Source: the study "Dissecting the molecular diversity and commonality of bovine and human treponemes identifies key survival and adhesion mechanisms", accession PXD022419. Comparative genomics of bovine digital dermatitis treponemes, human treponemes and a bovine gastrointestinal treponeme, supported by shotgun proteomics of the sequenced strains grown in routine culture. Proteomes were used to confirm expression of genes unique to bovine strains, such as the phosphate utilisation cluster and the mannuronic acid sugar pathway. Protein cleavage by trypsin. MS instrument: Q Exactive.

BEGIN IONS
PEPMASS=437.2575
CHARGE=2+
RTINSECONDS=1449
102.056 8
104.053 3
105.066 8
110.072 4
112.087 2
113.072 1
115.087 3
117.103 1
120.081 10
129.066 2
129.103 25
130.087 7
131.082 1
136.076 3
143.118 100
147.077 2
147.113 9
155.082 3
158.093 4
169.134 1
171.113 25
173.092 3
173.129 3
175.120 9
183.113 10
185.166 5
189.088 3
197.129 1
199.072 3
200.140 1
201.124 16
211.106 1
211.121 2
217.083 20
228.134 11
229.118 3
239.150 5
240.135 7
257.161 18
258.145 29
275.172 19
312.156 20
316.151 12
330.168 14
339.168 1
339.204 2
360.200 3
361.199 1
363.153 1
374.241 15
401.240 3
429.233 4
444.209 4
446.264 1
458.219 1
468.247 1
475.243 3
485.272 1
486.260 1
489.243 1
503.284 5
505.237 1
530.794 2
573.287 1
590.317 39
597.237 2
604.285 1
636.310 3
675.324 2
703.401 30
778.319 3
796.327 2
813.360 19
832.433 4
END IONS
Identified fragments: y1 = 147.113, y2 = 275.172, y3 = 374.241, y4 = 503.284, y5 = 590.317, y6 = 703.401, b2 = 171.113, y1-H2O = 129.103, y1-NH3 = 130.087, y2-H2O = 257.161, y2-NH3 = 258.145, y4-H2O = 485.272, y4-NH3 = 486.260, y5-NH3 = 573.287, a2 = 143.118, internal-IS-CO = 173.129, internal-IS-H2O = 183.113, internal-SE-CO = 189.088, internal-SE-H2O = 199.072, internal-VQ-CO = 200.140, internal-IS = 201.124, internal-SE = 217.083, internal-VQ = 228.134, internal-EV = 229.118, internal-ISE-H2O = 312.156, internal-SEV = 316.151, internal-ISE = 330.168, internal-VISE = 429.233, internal-SEVQ = 444.209, immonium E = 102.056
Peptide call: AVISEVQK (99%)
Elemental formula: C38H68N10O13; Calculated mass: 872.4967 Da; Error: +4.2 ppm; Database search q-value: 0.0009; Order not shown by the fragments: A1-V2